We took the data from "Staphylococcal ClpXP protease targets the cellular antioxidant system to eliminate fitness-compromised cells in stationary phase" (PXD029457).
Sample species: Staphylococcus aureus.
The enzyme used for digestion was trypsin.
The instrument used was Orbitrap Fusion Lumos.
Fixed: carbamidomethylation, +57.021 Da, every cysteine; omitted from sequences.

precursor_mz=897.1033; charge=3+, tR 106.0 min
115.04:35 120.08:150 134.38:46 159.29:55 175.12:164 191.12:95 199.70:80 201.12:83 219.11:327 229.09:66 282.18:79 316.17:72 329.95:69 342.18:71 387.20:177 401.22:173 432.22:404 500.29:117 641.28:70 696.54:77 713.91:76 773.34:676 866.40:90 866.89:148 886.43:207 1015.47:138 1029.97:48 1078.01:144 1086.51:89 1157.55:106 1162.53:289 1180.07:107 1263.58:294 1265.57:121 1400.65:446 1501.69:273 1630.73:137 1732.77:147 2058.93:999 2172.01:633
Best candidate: FAISVLGGNVTETHTFELPEDAGER
Confidence in the match: 0.90
Calculated monoisotopic mass: 2688.3031 Da
Mass error: -5.6 ppm
Matched intensity: 78%
Bond coverage: 14 of 24
Order not fixed by the main ion series: F1-A2, I3-V5, G7-V10, P19-D21, A22-E24
Peak labels: 120.08: imm. F; 175.12: y1+; 191.12: a2+; 201.12: int. IS; 219.11: b2+; 229.09: int. GGN; 401.22: b4-H2O+; 432.22: y4+; 500.29: b5-H2O+; 773.34: y7+; 866.40: y15++; 886.43: y8+; 1015.47: y9+; 1029.97: y19++; 1086.51: y20++; 1162.53: y10+; 1263.58: y11+; 1400.65: y12+; 1501.69: y13+; 1630.73: y14+; 2058.93: y19+; 2172.01: y20+